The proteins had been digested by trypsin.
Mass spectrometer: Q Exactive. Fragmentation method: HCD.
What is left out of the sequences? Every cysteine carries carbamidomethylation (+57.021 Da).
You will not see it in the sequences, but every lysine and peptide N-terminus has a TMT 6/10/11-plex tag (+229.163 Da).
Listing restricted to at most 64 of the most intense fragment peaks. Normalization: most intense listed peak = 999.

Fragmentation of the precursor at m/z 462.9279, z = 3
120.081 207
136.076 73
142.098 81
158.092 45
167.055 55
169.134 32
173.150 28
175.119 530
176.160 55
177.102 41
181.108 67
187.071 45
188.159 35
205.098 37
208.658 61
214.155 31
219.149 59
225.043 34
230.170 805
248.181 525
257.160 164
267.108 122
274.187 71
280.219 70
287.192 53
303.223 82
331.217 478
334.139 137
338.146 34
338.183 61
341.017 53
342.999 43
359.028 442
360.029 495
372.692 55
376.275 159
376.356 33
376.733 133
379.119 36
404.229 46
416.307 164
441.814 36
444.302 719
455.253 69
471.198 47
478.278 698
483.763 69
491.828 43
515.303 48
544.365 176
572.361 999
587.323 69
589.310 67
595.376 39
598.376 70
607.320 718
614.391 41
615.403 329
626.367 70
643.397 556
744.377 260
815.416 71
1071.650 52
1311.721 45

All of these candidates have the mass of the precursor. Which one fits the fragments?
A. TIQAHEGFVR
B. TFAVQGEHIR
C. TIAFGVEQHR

Answer: A
Count the b and y ions that match: 13 for A, 4 for B and 3 for C.

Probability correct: 0.99
Marked peaks: imm F = 120.081 | y1-NH3 = 158.092 | y1 = 175.119 | int(GF-CO) = 177.102 | int(EG) = 187.071 | int(GF) = 205.098 | cleaved tag = 230.170 | y2-NH3 = 257.160 | int(HE) = 267.108 | y2 = 274.187 | a1 = 303.223 | b1 = 331.217 | int(EGF) = 334.139 | int(AHE) = 338.146 | y6^2 = 372.692 | y3-NH3 = 404.229 | a2 = 416.307 | b2 = 444.302 | b6^2 = 455.253 | int(HEGF) = 471.198 | y4 = 478.278 | b7^2 = 483.763 | a3 = 544.365 | b3 = 572.361 | y5-H2O = 589.310 | y5 = 607.320 | a4 = 615.403 | b4-NH3 = 626.367 | b4 = 643.397 | y6 = 744.377 | y7 = 815.416